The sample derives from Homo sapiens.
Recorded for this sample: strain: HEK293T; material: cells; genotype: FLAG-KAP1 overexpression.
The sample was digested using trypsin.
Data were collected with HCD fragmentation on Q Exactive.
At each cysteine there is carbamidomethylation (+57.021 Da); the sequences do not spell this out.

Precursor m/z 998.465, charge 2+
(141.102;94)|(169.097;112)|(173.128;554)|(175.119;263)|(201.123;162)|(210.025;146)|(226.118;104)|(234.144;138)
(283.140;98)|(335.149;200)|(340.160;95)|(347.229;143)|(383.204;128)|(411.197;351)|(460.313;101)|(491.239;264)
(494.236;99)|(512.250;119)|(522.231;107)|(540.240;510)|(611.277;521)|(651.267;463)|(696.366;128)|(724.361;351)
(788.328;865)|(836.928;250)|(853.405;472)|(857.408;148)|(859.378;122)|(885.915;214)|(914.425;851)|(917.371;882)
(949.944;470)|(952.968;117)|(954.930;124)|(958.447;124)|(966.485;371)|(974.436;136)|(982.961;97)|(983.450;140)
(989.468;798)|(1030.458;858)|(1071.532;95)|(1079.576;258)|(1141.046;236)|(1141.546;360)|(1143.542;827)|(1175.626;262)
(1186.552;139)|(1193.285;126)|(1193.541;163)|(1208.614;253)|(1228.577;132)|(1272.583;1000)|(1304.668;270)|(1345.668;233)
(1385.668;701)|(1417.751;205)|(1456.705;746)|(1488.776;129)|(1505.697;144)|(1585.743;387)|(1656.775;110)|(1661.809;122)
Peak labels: [(141.102, "a2"), (169.097, "b2"), (175.119, "y1"), (226.118, "b3"), (283.140, "b4"), (335.149, "y2"), (340.160, "b5"), (383.204, "a6"), (411.197, "b6"), (491.239, "y4"), (522.231, "b7-H2O"), (540.240, "b7"), (611.277, "b8"), (651.267, "y5"), (696.366, "a9"), (724.361, "b9"), (788.328, "y6"), (853.405, "b10"), (857.408, "y15^2+"), (885.915, "y16^2+"), (914.425, "y17^2+"), (917.371, "y7"), (949.944, "y18^2+"), (966.485, "b11"), (989.468, "prec-H2O^2+"), (1030.458, "y8"), (1079.576, "b12"), (1143.542, "y9"), (1208.614, "b13"), (1272.583, "y10"), (1345.668, "b14"), (1385.668, "y11"), (1456.705, "y12"), (1505.697, "b15"), (1585.743, "y13"), (1656.775, "y14"), (1661.809, "b17")]
Top hit: PAGGGAEALELLEHCGVCR (90%)
Monoisotopic mass: 1994.9302 Da | Bonds covered: 17 of 18 | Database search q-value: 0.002 | Source protein: Transcription intermediary factor 1-beta (TRIM28, Q13263) | Protein positions: 51-69 | Species: Homo sapiens | Neutral mass: 1994.915 Da | Peptide ends: one end was not made by the enzyme